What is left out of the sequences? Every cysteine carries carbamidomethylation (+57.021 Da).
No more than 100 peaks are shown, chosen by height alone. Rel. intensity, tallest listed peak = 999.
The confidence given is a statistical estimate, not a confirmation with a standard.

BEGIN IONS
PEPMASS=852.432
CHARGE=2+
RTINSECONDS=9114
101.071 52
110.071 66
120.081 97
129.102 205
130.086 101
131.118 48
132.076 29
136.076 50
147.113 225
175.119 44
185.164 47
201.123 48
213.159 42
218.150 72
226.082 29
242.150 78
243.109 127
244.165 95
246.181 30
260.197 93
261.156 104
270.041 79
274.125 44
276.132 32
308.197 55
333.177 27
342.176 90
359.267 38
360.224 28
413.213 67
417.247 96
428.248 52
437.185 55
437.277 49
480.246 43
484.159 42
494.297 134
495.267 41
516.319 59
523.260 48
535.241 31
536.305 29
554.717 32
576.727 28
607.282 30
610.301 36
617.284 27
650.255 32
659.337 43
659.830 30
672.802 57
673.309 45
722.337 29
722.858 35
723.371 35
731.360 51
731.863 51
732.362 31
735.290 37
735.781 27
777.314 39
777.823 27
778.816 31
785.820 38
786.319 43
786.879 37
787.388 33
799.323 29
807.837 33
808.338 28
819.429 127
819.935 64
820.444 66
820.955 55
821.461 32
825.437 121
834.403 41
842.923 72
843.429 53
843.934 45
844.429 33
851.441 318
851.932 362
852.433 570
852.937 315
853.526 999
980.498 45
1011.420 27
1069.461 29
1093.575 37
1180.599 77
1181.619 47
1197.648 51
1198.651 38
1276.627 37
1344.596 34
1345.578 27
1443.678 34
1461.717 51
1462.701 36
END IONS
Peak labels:
- 147.113: y1
- 260.197: y2
- 359.267: y3
- 980.498: y8
- 1093.575: y9
- 1180.599: y10
- 659.337: y11++
- 1461.717: y13
- 731.360: y13++
- 242.150: b2
- 523.260: b5
- 610.301: b6
- 723.371: b7
- 1069.461: b10
- 535.241: b10++
- 1344.596: b12
- 672.802: b12++
- 1443.678: b13
- 722.337: b13++
- 129.102: y1-H2O
- 130.086: y1-NH3
- 722.858: y13-NH3++
- 786.879: y14-NH3++
- 834.403: b8-H2O
- 495.267: a5
- 842.923: p-H2O++
- 851.932: p++
- 101.071: Q immonium
- 110.071: H immonium
- 120.081: F immonium
- 673.309: b12++ M+1
- 731.863: y13++ M+1
- 732.362: y13++ M+2
- 843.429: p-H2O++ M+1
- 843.934: p-H2O++ M+2
- 844.429: p-H2O++ M+3
- 852.433: p++ M+1
- 852.937: p++ M+2
Leading candidate: IQSGHSLEGCFQVIK isolated at M+1
Confidence: 90%
Modifications: only the fixed ones; Monoisotopic mass: 1701.8508 Da; Intensity explained: 43%; Bonds covered: 9 of 14

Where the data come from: Taxonomy: Homo sapiens. Sample conditions: material: cell line; strain: PEO4. Proteins were subjected to digestion with trypsin. Fragmentation | HCD.